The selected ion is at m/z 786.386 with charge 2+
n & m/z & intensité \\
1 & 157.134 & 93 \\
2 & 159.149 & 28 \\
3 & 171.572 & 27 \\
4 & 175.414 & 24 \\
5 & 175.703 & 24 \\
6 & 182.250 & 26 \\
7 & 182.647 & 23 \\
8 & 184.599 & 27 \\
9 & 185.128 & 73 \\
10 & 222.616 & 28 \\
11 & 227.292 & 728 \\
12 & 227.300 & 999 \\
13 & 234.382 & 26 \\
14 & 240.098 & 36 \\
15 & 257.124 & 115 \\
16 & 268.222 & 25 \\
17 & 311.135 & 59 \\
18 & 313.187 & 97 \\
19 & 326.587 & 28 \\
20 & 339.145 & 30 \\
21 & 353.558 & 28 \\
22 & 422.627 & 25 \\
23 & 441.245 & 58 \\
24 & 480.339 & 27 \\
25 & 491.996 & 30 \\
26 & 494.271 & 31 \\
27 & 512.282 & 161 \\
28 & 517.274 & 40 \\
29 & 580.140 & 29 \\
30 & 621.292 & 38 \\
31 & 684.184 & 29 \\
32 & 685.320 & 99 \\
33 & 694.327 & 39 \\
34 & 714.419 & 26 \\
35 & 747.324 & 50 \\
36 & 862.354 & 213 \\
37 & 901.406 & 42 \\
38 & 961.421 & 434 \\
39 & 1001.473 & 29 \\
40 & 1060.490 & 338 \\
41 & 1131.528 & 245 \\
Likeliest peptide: ALQQAVVDDDANNAK (99%)
Monoisotopic mass: 1570.7587 Da
Explained intensity: 47%
Protein match: CD81 antigen (CD81, P60033)
Residues: 130-144
Precursor neutral mass: 1570.757 Da
Order not fixed by the main ion series: A1-L2, A11-K15
Identified fragments:
157.134 a2
185.128 b2
257.124 QQ internal
313.187 b3
441.245 b4
494.271 b5-H2O
512.282 b5
517.274 y5
621.292 y12-H2O^2+
685.320 y13-H2O^2+
694.327 y13^2+
747.324 y7
862.354 y8
961.421 y9
1060.490 y10
1131.528 y11

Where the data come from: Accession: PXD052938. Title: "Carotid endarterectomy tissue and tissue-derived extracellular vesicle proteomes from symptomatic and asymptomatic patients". Taxon: Homo sapiens. Proteolysis: trypsin. The peptide ions were fragmented by HCD; the mass spectrometer was Orbitrap Exploris 480.